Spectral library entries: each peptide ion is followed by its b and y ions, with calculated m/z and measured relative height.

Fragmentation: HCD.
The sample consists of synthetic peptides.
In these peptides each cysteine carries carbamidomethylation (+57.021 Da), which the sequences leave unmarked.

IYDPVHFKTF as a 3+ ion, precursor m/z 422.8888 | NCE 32
166.086 | 1000 <y1+>; 267.134 | 410 <y2+>; 277.155 | 60 <b2+>;
340.182 | 390 <y5++>; 389.716 | 110 <y6++>; 392.182 | 60 <b3+>;
395.229 | 320 <y3+>; 438.242 | 980 <y7++>; 495.756 | 310 <y8++>;
542.297 | 310 <y4+>; 577.287 | 150 <y9++>; 679.356 | 870 <y5+>;
778.425 | 190 <y6+>; 875.477 | 460 <y7+>; 990.504 | 70 <y8+>

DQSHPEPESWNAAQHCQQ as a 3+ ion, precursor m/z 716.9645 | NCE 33
147.076 | 1000 <y1+>; 244.093 | 270 <b2+>; 275.135 | 50 <y2+>;
331.125 | 80 <b3+>; 396.170 | 60 <b7++>; 435.166 | 210 <y3+>;
460.691 | 70 <b8++>; 468.184 | 900 <b4+>; 504.207 | 130 <b9++>;
572.225 | 680 <y4+>; 597.247 | 90 <b10++>; 615.259 | 80 <y10++>;
654.268 | 130 <b11++>; 689.787 | 190 <b12++>; 694.279 | 1000 <b6+>;
700.283 | 200 <y5+>; 771.320 | 630 <y6+>; 842.357 | 550 <y7+>;
920.374 | 750 <b8+>; 937.879 | 90 <b16++>; 956.400 | 430 <y8+>;
1007.406 | 850 <b9+>; 1193.486 | 200 <b10+>; 1229.512 | 70 <y10+>;
1307.529 | 70 <b11+>

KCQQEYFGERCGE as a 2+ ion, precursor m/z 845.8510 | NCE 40
148.060 | 52 <y1+>; 289.133 | 364 <b2+>; 365.113 | 312 <y3+>;
521.214 | 506 <y4+>; 545.250 | 39 <b4+>; 650.256 | 143 <y5+>;
674.293 | 39 <b5+>; 707.278 | 727 <y6+>; 854.346 | 753 <y7+>;
1017.409 | 1000 <y8+>; 1146.452 | 532 <y9+>; 1274.511 | 325 <y10+>;
1402.569 | 182 <y11+>; 1562.600 | 78 <y12+>

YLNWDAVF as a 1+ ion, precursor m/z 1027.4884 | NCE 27
277.155 | 280 <b2+>; 391.198 | 1000 <b3+>; 577.277 | 260 <b4+>;
692.304 | 320 <b5+>; 763.341 | 420 <b6+>; 862.409 | 420 <b7+>

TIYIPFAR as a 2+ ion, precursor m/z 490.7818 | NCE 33
175.119 | 110 <y1+>; 215.139 | 300 <b2+>; 245.642 | 50 <y4++>;
302.184 | 40 <y5++>; 378.202 | 90 <b3+>; 393.224 | 30 <y3+>;
490.277 | 740 <y4+>; 491.286 | 190 <b4+>; 603.361 | 270 <y5+>;
766.425 | 1000 <y6+>; 879.509 | 10 <y7+>

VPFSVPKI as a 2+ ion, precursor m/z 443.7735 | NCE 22
132.102 | 40 <y1+>; 197.128 | 80 <b2+>; 344.197 | 20 <b3+>;
345.713 | 40 <y6++>; 357.250 | 90 <y3+>; 378.226 | 30 <b7++>;
394.239 | 1000 <y7++>; 431.229 | 30 <b4+>; 456.318 | 20 <y4+>;
530.297 | 30 <b5+>; 543.350 | 70 <y5+>; 690.419 | 170 <y6+>;
755.445 | 30 <b7+>; 787.471 | 110 <y7+>

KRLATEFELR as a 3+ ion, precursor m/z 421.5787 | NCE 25
175.119 | 130 <y1+>; 235.166 | 40 <b4++>; 282.661 | 380 <y4++>;
285.203 | 20 <b2+>; 285.690 | 120 <b5++>; 288.203 | 550 <y2+>;
347.182 | 10 <y5++>; 350.211 | 340 <b6++>; 397.706 | 40 <y6++>;
398.287 | 10 <b3+>; 417.246 | 770 <y3+>; 423.745 | 140 <b7++>;
469.325 | 130 <b4+>; 488.267 | 150 <b8++>; 544.809 | 20 <b9++>;
564.314 | 1000 <y4+>; 567.817 | 90 <y9++>; 570.372 | 70 <b5+>;
693.357 | 240 <y5+>; 699.415 | 170 <b6+>; 794.404 | 50 <y6+>;
846.483 | 20 <b7+>

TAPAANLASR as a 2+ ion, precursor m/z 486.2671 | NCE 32
173.092 | 100 <b2+>; 175.119 | 20 <y1+>; 262.151 | 30 <y2+>;
333.188 | 100 <y3+>; 400.225 | 1000 <y8++>; 435.743 | 20 <y9++>;
446.272 | 70 <y4+>; 560.315 | 140 <y5+>; 631.352 | 450 <y6+>;
702.389 | 400 <y7+>; 799.442 | 400 <y8+>

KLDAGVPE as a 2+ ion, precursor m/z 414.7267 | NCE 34
148.060 | 80 <y1+>; 242.186 | 20 <b2+>; 245.113 | 1000 <y2+>;
357.213 | 40 <b3+>; 428.250 | 30 <b4+>; 485.272 | 50 <b5+>;
584.340 | 160 <b6+>